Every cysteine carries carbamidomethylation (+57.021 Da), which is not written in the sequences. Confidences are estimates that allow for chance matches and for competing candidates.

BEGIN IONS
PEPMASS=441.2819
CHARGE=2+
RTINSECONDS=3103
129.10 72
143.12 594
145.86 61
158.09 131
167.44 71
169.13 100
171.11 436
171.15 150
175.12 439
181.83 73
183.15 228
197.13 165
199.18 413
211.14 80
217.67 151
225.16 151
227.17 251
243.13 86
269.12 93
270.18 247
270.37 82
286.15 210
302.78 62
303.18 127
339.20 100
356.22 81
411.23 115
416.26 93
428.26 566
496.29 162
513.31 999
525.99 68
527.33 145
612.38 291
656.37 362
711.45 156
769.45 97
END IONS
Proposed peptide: GLVVPIQR - near certain, 99%
Precursor error: -0.2 ppm | Matched intensity: 59% | Bond coverage: 6 of 7 | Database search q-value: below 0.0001 | Source protein: Dipeptidase E (pepE, B4EWD8) | Protein positions: 101-108 | Measured neutral mass: 880.549 Da | Order taken from the database: G1-L2
Ion assignments: 143.12 -> a2 | 158.09 -> y1-17 | 169.13 -> internal-VP-28 | 171.11 -> b2 | 175.12 -> y1 | 183.15 -> internal-PI-28 | 197.13 -> internal-VP | 211.14 -> internal-PI | 270.18 -> b3 | 286.15 -> y2-17 | 303.18 -> y2 | 339.20 -> internal-PIQ | 416.26 -> y3 | 496.29 -> y4-17 | 513.31 -> y4 | 612.38 -> y5 | 711.45 -> y6
Probable second peptide in the scan: ILEVPVGR (2+, m/z 441.77): 227.17 -> b2 | 356.22 -> b3 | 428.26 -> y4 | 527.33 -> y5 | 656.37 -> y6 | 769.45 -> y7

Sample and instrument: The study's record names Candida albicans and Proteus mirabilis HI4320. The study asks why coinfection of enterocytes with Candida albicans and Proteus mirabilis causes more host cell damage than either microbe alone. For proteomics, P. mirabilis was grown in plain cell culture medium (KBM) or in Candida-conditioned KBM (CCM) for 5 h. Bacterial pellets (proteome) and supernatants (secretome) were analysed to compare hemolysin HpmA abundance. The sample: strain: HI4320; medium: KBM cell culture medium; treatment: none (unconditioned medium); time: 5 h. Digest: trypsin. Spectra from Q Exactive HF.